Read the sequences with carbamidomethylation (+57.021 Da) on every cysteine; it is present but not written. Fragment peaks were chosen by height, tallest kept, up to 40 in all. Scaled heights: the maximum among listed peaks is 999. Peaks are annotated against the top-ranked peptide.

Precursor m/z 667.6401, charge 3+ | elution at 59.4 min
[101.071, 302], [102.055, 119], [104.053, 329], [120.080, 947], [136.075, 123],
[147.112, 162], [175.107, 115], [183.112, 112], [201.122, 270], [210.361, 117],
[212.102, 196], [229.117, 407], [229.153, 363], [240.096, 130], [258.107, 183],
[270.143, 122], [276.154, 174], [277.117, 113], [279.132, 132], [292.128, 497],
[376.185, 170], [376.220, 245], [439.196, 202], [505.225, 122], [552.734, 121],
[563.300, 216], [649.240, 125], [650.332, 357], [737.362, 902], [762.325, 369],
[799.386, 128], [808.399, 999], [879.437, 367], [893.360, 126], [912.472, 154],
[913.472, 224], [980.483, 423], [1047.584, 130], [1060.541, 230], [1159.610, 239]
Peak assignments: y1+ +K at 147.112 | y2+ +E at 276.154 | y5+ +SSL at 563.300 | y6+ +S at 650.332 | y7+ +S at 737.362 | y8+ +A at 808.399 | y9+ +A at 879.437 | y10+ +T at 980.483 | b2+ +LD at 229.117 | b3+ +F at 376.185 | b4+ +E at 505.225 | b6+ +QE at 762.325 | b7+ +M at 893.360 | a2+ at 201.122 | int(EQ-H2O) at 240.096 | int(EQ) at 258.107 | int(FE) at 277.117 | immonium Q at 101.071 | immonium E at 102.055 | immonium M at 104.053 | immonium F at 120.080
Sequence: LDFEQEMQTAASSSSLEK 99%
Molecular formula: C83H133N21O34S | Monoisotopic mass: 1999.9045 Da | Share of listed intensity explained: 67% | Cleavages seen: 13 of 17 | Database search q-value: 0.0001

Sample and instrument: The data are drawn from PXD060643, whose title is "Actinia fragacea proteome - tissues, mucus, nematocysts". Organism: Actinia fragacea. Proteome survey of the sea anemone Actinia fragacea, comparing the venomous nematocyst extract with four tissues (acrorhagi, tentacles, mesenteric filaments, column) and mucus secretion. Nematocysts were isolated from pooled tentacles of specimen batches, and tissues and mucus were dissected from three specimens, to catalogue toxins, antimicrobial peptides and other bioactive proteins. Experimental condition: extract: SDT buffer protein extract, trypsin digest. The digesting enzyme was trypsin. The mass spectrometer used was Q Exactive HF, with HCD as the fragmentation method.